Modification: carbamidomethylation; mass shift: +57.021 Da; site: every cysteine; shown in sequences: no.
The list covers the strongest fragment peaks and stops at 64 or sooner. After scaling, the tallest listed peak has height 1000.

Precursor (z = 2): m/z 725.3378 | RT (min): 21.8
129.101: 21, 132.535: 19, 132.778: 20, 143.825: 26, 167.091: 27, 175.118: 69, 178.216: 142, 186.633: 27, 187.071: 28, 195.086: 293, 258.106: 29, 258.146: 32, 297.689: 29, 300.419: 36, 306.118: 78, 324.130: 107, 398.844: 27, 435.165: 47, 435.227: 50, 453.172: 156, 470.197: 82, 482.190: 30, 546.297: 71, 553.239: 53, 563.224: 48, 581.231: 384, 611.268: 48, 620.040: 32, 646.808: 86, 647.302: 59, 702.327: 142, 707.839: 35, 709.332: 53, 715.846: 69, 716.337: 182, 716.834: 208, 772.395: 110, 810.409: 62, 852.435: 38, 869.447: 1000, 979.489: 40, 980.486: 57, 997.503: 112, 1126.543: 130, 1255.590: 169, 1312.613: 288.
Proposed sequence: HGEEQPPETAAQR
Confidence: 99%
Modifications: none
Precursor error: -2.3 ppm
Bond coverage: 8 of 12
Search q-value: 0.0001
Protein match: ERO1-like protein alpha (ERO1A, Q96HE7)
Observed mass: 1448.661 Da
Cleavage: one end was not made by the enzyme
Residues the ladder does not order: P7-E8, T9-Q12
Annotation: {"175.118": "y1", "546.297": "y5", "772.395": "y7", "869.447": "y8", "435.227": "y8++", "997.503": "y9", "1126.543": "y10", "1255.590": "y11", "1312.613": "y12", "195.086": "b2", "324.130": "b3", "453.172": "b4", "581.231": "b5", "979.489": "y9-H2O", "980.486": "y9-NH3", "306.118": "b3-H2O", "435.165": "b4-H2O", "563.224": "b5-H2O", "167.091": "a2", "553.239": "a5", "716.337": "p-H2O++", "187.071": "GE internal", "258.106": "EQ internal", "716.834": "p-H2O++ isotope"}

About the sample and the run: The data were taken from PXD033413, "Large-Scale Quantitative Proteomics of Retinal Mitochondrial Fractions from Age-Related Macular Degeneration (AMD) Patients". Taxonomy: Homo sapiens. Conditions of this sample: material: retinal pigment epithelium, organelle-enriched fraction; clinical group: no AMD (Minnesota Grading System stage 1). Digested with trypsin. Data acquired on Orbitrap Fusion Lumos.